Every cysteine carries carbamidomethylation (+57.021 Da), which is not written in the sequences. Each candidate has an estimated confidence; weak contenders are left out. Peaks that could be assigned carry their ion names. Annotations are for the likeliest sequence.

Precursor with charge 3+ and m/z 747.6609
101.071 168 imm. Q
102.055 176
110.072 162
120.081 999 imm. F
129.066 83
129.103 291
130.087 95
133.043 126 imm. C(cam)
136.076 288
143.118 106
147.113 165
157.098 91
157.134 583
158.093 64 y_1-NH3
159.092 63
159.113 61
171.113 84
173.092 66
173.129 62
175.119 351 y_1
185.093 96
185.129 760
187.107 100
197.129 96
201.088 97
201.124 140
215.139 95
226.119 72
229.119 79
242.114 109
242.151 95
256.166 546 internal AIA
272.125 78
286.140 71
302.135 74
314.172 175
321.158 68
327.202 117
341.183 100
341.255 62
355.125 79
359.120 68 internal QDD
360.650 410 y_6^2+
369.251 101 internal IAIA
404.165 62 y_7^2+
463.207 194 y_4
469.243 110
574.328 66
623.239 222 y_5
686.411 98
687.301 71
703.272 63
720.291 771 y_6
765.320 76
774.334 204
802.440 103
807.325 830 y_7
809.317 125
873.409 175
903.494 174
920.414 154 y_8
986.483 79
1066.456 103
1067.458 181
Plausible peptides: {"[Carbamyl]-AIAIASDMQDDFISPCGACR": "90%"}
Mods: carbamylation on the N-terminus
Chemical formula: C91H145N27O33S3
Calculated monoisotopic mass: 2239.9660 Da
Mass error: -2.3 ppm
Share of listed intensity explained: 44%
Species: Homo sapiens
Neutral mass: 2239.961 Da
Residues the ladder does not order: A1-F12, G17-C19

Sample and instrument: Organism(s): Homo sapiens. Sample conditions: run type: fraction series; material: post-mortem brain tissue; clinical group: dementia; fraction: ERLIC fraction 10. Enzymatic digestion was performed using trypsin. Fragmented using HCD.